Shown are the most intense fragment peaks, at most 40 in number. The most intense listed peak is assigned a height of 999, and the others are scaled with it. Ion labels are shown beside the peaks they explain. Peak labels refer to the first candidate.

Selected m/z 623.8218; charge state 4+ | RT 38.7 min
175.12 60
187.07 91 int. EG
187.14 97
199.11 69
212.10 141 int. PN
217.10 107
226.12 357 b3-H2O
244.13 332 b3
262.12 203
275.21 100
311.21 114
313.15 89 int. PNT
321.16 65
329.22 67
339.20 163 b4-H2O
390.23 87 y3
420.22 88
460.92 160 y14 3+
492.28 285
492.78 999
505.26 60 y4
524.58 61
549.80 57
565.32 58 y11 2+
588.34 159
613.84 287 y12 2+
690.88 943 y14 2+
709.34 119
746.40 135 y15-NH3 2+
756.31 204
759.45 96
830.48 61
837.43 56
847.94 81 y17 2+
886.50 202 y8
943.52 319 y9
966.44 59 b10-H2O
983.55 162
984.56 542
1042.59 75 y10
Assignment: AATLPNTEGEQPGPSVGPVGKDKDK [high]
Mods: none | Theoretical neutral mass: 2491.2554 Da | Precursor error: +1.1 ppm | Cleavages seen: 10 of 24 | Protein's organism: Mus musculus

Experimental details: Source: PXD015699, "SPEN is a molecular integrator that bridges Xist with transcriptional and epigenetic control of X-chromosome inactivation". The sample analysed here came from Mus musculus. Sample details: material: nuclear extract; extract: GFP-trap immunoprecipitate. Digested with trypsin. Spectra were recorded on Q Exactive HF-X using HCD fragmentation.